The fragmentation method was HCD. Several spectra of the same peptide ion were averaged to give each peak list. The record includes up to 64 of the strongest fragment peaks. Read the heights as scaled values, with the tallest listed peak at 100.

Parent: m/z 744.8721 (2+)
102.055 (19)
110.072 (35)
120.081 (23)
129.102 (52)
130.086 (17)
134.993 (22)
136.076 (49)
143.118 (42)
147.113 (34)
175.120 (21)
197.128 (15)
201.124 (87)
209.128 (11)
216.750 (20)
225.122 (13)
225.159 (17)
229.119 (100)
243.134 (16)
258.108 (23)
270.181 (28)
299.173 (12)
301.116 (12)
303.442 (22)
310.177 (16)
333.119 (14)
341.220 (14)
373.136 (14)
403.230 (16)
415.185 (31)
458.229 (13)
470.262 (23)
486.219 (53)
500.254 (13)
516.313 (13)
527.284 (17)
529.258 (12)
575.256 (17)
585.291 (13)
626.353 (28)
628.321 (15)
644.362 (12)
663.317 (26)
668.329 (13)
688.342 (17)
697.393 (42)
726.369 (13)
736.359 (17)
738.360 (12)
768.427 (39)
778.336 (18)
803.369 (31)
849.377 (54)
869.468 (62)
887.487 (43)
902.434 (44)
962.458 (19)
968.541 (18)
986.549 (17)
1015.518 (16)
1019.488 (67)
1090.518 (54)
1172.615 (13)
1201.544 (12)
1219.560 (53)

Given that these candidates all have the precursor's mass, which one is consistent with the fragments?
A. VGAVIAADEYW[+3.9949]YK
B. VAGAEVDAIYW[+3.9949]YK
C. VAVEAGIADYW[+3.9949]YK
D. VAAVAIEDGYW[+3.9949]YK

Answer C: VAVEAGIADYW[+3.9949]YK. Matched b and y ions per candidate: 5 for A, 7 for B, 13 for C and 5 for D.

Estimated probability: 99%
Assigned peaks:
102.055: Imm-E
129.102: y1-H2O
130.086: y1-NH3
136.076: Imm-Y
143.118: a2
147.113: y1
258.108: EAG internal
270.181: b3
310.177: y2
470.262: b5
500.254: y3
527.284: b6
663.317: y4
736.359: precursor-NH3++
778.336: y5
849.377: y6
962.458: y7
1019.488: y8
1090.518: y9
1201.544: y10-H2O
1219.560: y10